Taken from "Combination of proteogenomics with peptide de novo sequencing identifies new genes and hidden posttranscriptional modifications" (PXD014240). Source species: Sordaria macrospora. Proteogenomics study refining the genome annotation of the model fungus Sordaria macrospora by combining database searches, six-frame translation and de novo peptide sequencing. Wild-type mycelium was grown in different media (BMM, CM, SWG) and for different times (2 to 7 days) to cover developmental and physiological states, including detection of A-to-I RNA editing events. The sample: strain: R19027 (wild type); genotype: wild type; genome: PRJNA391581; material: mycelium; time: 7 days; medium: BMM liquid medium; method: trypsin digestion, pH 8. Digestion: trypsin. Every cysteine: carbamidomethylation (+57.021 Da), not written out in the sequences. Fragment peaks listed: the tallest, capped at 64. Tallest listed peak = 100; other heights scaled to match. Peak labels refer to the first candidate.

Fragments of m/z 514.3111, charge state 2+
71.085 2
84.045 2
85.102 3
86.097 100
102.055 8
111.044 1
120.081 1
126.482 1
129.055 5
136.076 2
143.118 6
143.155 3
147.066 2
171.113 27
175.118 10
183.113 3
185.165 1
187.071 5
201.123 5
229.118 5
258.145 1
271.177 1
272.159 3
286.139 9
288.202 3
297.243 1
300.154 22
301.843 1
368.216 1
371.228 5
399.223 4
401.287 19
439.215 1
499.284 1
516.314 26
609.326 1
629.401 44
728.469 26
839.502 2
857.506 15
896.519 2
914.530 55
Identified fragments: 175.118 [y1], 288.202 [y2], 401.287 [y3], 516.314 [y4], 629.401 [y5], 728.469 [y6], 857.506 [y7], 914.530 [y8], 171.113 [b2], 300.154 [b3], 399.223 [b4], 271.177 [y2-NH3], 499.284 [y4-NH3], 839.502 [y7-H2O], 896.519 [y8-H2O], 609.326 [b6-H2O], 143.118 [a2], 272.159 [a3], 371.228 [a4], 187.071 [internal-GE], 201.123 [internal-EV-CO], 229.118 [internal-EV], 286.139 [internal-GEV], 84.045 [imm(E-H2O)], 86.097 [imm(L/I)], 102.055 [imm(E)]
Proposed peptide: IGEVLDLLR
ID confidence: high, 99%
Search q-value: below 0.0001
Species: Sordaria macrospora
Order taken from the database: none